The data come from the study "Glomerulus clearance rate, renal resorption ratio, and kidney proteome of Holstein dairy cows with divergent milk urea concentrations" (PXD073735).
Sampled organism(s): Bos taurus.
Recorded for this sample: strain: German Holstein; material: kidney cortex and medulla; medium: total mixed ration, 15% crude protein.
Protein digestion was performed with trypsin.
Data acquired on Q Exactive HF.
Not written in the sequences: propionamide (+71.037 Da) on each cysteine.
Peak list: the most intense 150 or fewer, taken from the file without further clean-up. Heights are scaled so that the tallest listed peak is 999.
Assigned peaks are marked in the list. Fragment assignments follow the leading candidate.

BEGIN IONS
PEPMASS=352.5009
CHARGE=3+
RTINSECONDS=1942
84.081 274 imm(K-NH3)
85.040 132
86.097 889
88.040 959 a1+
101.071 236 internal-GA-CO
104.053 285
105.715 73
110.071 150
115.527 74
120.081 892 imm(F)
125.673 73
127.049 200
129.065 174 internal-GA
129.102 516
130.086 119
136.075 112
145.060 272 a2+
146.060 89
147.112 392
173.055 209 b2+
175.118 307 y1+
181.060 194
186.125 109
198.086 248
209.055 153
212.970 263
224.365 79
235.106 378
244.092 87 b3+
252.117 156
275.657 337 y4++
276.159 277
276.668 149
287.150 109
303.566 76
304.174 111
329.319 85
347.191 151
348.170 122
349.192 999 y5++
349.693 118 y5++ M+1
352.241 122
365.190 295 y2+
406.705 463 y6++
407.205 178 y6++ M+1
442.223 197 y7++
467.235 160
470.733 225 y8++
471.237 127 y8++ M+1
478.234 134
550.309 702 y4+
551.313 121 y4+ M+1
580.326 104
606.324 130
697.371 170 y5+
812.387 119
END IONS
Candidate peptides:
* DGADFGKW(kyn)R, fairly high, 90%
Elemental formula: C46H66N14O15
Precursor error: -2.2 ppm
Matched intensity: 53%
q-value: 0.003
Protein's organism: Bos taurus